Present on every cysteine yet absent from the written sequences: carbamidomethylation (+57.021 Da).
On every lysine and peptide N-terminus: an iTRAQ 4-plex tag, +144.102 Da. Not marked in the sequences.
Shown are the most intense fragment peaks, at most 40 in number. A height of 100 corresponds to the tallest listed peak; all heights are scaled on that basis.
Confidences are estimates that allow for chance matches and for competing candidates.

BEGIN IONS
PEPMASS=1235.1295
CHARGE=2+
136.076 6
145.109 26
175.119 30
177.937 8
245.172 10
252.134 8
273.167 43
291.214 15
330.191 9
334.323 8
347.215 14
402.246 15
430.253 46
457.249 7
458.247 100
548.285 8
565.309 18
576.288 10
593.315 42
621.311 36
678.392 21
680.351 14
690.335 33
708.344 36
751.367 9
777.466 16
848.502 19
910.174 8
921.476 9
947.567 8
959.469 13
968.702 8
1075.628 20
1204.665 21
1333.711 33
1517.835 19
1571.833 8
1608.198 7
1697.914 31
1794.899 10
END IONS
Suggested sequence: QGQYSPM[+15.9949]AIEEQVAVIYAGVR (99%)
Modified residues: oxidation on M7
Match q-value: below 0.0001
Protein: ATP synthase F(1) complex subunit alpha, mitochondrial (Atp5f1a, Q03265)
Precursor neutral mass: 2468.244 Da
Order taken from the database: P6-M7, A8-I9, A18-V20
Explained peaks: immonium Y 136.076, whole tag 145.109, y1 175.119, a1 245.172, b1 273.167, b2 330.191, y4 402.246, a3 430.253, b3 458.247, y5-17 548.285, y5 565.309, a4 593.315, b4 621.311, y6 678.392, a5 680.351, b5-18 690.335, b5 708.344, y7 777.466, y8 848.502, y9 947.567, b8-64 959.469, y10 1075.628, y11 1204.665, y12 1333.711, y14 1517.835, y16-64 1697.914

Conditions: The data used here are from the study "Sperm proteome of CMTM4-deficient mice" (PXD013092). The sample originates from Mus musculus. Recorded for this sample: material: sperm; itraq mix: Cmtm4 knockout and wild type. The protease here was trypsin. Which instrument? Q Exactive.